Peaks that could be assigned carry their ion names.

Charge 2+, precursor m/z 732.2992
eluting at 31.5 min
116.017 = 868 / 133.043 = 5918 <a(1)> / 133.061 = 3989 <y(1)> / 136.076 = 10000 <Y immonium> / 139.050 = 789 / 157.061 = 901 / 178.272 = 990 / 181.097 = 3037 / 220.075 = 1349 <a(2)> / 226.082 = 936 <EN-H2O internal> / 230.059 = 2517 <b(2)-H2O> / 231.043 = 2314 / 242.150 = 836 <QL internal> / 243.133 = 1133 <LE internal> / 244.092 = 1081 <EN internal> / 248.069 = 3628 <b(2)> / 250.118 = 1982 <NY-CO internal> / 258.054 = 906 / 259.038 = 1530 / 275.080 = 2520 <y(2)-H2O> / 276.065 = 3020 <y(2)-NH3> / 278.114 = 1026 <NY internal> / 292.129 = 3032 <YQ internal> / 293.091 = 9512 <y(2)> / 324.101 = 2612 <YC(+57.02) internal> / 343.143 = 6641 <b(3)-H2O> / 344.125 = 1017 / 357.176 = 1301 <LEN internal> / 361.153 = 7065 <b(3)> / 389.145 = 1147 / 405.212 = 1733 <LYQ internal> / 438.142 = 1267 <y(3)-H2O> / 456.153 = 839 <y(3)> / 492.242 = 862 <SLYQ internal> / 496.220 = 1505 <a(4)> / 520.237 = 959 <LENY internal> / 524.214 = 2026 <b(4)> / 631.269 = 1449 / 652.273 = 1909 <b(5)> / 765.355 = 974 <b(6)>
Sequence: C(+57.02)SLYQLENYC(+57.02)N
Chance of being right: 99%
PTMs: carbamidomethylation on C1 and carbamidomethylation on C10 | Molecular formula: C61H90N16O22S2 | Monoisotopic mass: 1462.5857 Da | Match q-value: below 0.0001 | From protein: Insulin (INS, P01308) | Residues: 100-110 | Organism: Homo sapiens | Termini: one end was not made by the enzyme | Residues the ladder does not order: C1-S2, E7-N8

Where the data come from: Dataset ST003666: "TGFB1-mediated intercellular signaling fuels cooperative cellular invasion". Taxonomy: Homo sapiens. The sample: material: conditioned medium; strain: leader subpopulation. Enzyme used for proteolysis: trypsin. Fragmentation: HCD; instrument: Thermo Orbitrap Fusion Lumos Tribrid.